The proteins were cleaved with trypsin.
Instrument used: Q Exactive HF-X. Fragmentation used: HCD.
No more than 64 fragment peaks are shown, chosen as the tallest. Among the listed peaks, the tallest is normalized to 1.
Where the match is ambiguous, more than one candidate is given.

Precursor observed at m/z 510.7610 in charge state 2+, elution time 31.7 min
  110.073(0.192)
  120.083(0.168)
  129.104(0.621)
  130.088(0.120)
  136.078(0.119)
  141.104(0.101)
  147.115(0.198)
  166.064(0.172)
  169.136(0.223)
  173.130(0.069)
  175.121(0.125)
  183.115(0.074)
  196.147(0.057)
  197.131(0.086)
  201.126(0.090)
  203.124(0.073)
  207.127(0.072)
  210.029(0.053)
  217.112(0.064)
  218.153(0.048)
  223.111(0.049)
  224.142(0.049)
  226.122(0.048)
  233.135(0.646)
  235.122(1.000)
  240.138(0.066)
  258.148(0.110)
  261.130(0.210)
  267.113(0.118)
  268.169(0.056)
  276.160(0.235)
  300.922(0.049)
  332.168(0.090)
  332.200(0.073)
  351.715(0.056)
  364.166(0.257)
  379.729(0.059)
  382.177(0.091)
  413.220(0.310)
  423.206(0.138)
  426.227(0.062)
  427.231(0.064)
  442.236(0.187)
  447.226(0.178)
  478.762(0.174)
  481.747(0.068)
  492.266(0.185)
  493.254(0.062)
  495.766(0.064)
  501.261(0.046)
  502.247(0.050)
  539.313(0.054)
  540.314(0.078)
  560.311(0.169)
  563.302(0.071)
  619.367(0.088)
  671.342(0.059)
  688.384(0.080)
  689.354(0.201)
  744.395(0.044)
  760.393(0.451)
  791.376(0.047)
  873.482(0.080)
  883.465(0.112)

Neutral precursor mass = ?
A neutral mass of 1019.507 Da follows from (m/z − 1.00728) × 2.

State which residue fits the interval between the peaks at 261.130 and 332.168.
The distance between the peaks is 71.038, which fits the residue mass of alanine (A), 71.037.

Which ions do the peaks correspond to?
* 147.12 = y1 +K
* 218.15 = y2 +A
* 332.20 = y3 +N
* 447.23 = y4 +D
* 560.31 = y5 +I
* 689.35 = y6 +E
* 760.39 = y7 +A
* 873.48 = y8 +L
* 261.13 = b2 +M[+15.9949]L
* 332.17 = b3 +A
* 129.10 = y1-H2O
* 130.09 = y1-NH3
* 201.13 = y2-NH3
* 671.34 = y6-H2O
* 197.13 = b2-CH4SO
* 268.17 = b3-CH4SO
* 233.14 = a2
* 478.76 = precursor-CH4SO++
* 502.25 = precursor-NH3++

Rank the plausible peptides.
1. M[+15.9949]LAEIDNAK, probability 0.99

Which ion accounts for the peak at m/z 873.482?
Assignment for m/z 873.482: y8, i.e. the last 8 residues (LAEIDNAK), charge 1+.

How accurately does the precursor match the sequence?
m/z (calc) = 510.7551; error = +11.5 ppm.

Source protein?
3-dehydroquinate dehydratase (KII88_07785, A0AB35G0G2, Leuconostoc gelidum), residues 86 to 94 (not unique: other genes encoding it, 2).